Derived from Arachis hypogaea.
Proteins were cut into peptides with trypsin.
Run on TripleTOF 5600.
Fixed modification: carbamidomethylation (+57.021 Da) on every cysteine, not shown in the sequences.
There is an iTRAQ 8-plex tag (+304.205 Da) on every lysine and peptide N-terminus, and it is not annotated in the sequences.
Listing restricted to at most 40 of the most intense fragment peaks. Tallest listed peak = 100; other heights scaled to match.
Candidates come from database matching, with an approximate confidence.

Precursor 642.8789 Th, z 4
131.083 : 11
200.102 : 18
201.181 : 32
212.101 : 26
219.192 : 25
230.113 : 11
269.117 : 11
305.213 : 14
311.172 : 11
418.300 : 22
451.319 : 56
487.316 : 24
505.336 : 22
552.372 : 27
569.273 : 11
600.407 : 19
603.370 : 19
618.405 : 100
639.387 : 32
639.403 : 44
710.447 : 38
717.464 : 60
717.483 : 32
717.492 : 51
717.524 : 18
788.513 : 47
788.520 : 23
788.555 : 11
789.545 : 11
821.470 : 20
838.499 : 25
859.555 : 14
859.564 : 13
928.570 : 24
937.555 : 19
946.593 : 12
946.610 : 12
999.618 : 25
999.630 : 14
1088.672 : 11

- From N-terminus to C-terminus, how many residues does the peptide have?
  The peptide is 21 residues long.

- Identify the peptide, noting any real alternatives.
  LSLVAASAAQSAASVVQASTK
Certainty: near certain
Also possible: nothing close

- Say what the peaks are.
  * 618.405 = b3
* 451.319 = y1
* 639.403 = y3
* 710.447 = y4
* 717.483 = b4
* 552.372 = y2
* 999.618 = b8-H2O
* 838.499 = y5
* 487.316 = b2-H2O
* 928.570 = b7-H2O
* 788.520 = b5
* 505.336 = b2
* 418.300 = b1
* 821.470 = y5-NH3
* 937.555 = y6
* 600.407 = b3-H2O
* 305.213 = cleaved tag
* 859.555 = b6
* 946.593 = b7
* 230.113 = int. AAS
* 1088.672 = b9